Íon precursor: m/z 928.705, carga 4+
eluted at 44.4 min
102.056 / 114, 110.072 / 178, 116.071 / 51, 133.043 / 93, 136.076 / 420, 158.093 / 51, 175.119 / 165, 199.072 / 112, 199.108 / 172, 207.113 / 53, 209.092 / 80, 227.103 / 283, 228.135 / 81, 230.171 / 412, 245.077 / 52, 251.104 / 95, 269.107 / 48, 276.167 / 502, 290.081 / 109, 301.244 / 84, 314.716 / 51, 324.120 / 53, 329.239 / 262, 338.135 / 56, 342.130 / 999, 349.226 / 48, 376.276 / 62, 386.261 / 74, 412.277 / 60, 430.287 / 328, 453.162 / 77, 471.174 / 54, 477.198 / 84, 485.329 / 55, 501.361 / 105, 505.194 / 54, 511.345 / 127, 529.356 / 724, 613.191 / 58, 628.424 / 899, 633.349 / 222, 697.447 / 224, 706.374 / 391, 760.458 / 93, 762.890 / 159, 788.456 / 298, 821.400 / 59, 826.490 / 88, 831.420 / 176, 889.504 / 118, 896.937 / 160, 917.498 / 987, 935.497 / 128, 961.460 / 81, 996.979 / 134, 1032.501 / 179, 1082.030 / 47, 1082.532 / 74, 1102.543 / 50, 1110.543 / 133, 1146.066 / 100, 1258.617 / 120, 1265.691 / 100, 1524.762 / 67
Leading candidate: [TMT6plex]-VTVVC[Carbamidomethyl]EPEDYAGVAAEMHGSDSK[TMT6plex]DTSLETR, 0.99
PTMs: a TMT 6/10/11-plex tag on the N-terminus, carbamidomethylation on C5 and a TMT 6/10/11-plex tag on K23 | Elemental formula: C150[13C]8H253N39[15N]2O57S2 | Monoisotopic mass: 3710.7810 Da | Source protein: Bifunctional purine biosynthesis protein ATIC (Atic, Q9CWJ9) | Position in protein: 142-171
Fragment ions: y(1) = 175.119, y(2) = 276.167, y(6) = 706.374, y(7) = 821.400, y(9) = 1265.691, y(9)^2+ = 633.349, y(12) = 1524.762, y(12)^2+ = 762.890, y(13)^2+ = 831.420, y(14)^2+ = 896.937, y(15)^2+ = 961.460, y(16)^2+ = 996.979, y(17)^2+ = 1032.501, y(18)^2+ = 1082.030, y(19)^2+ = 1110.543, y(20)^2+ = 1146.066, b(1) = 329.239, b(2) = 430.287, b(3) = 529.356, b(4) = 628.424, b(5) = 788.456, b(6) = 917.498, b(9) = 1258.617, y(1)-NH3 = 158.093, b(2)-H2O = 412.277, b(3)-H2O = 511.345, a(1) = 301.244, a(3) = 501.361, a(5) = 760.458, a(6) = 889.504, int(EP-CO) = 199.108, int(EP-H2O) = 209.092, int(EP) = 227.103, int(AGV) = 228.135, int(ED) = 245.077, int(MH) = 269.107, int(C[Carbamidomethyl]E) = 290.081, int(PED-H2O) = 324.120, int(PED) = 342.130, int(EPED) = 471.174, int(PEDY) = 505.194, immonium E = 102.056, immonium H = 110.072, immonium C(cam) = 133.043, immonium Y = 136.076, cleaved tag = 230.171, y(18)^2+ 13C = 1082.532

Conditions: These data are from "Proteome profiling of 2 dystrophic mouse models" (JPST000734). Sample species: Mus musculus. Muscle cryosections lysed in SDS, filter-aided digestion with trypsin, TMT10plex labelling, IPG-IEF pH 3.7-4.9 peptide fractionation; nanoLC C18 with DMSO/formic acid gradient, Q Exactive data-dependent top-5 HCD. Recorded for this sample: strain: C57BL/6 background; material: tibialis anterior muscle; health: mixed: healthy and Duchenne muscular dystrophy models; time: 80 weeks of age; multiplexed genotypes: wild type, mdx, mdx52 (3 mice each); fraction: IEF fraction 27. Protease used: trypsin. Acquisition: HCD on Q Exactive.